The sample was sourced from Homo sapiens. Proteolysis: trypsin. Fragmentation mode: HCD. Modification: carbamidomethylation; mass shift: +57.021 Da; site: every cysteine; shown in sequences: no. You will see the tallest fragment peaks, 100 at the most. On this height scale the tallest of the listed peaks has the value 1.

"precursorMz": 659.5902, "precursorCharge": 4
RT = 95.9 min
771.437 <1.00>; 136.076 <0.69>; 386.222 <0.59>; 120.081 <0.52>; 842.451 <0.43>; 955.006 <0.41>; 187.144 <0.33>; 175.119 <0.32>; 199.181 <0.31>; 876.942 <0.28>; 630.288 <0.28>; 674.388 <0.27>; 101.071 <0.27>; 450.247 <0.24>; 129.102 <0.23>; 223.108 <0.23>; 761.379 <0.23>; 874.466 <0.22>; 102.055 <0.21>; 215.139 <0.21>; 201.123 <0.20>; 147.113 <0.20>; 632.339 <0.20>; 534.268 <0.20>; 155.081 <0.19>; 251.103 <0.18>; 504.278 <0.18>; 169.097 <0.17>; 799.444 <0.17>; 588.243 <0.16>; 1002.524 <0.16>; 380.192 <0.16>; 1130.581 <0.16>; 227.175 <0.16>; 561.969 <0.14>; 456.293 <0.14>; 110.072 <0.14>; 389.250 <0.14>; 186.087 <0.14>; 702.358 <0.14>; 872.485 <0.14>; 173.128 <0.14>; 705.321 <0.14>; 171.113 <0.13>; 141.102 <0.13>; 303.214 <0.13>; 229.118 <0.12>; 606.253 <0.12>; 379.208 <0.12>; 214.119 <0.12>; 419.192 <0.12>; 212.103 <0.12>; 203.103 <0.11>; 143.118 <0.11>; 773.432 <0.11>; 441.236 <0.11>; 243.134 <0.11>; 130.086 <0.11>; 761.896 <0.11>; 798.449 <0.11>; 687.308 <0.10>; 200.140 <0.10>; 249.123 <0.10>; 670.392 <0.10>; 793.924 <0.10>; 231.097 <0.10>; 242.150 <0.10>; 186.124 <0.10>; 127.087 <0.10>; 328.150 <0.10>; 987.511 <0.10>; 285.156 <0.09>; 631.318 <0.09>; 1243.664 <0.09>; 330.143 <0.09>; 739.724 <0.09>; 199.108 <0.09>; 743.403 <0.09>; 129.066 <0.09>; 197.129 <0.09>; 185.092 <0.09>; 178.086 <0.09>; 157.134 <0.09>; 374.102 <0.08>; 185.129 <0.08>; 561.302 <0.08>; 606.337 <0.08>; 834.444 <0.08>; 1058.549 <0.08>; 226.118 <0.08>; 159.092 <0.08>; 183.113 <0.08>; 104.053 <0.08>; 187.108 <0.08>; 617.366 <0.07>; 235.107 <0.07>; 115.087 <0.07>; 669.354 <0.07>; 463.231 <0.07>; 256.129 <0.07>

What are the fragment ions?
y1 +R 175.119 | y2 +K 303.214 | y4 +EE 561.302 | y5 +A 632.339 | y6 +E 761.379 | y7 +L 874.466 | y8 +Q 1002.524 | y9 +Q 1130.581 | y10 +L 1243.664 | y12^2+ +EL 743.403 | y13^2+ +T 793.924 | y14^2+ +P 842.451 | y14^3+ 561.969 | y17^2+ +PGA 955.006 | y18^3+ +P 669.354 | y21^3+ +PGG 739.724 | b2 +YS 251.103 | b4 +PA 419.192 | b7 +PGG 630.288 | b3-H2O 330.143 | a2 223.108 | internal PGG 212.103 | internal APG 226.118 | internal SPA 256.129 | internal PTE 328.150 | internal PAPGG 380.192 | internal PTEL 441.236 | internal PGGPPG 463.231 | immonium Q 101.071 | immonium E 102.055 | immonium Y 136.076

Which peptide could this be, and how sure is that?
* YSPAPGGPPGAPTELLQQLEAEEKR (99%)

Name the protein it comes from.
Envoplakin (EVPL, Q92817), residues 360 to 384.

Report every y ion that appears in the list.
y1, y2, y4, y5, y6, y7, y8, y9, y10, y12, y13, y14, y17, y18 and y21.

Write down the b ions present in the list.
b2, b4 and b7.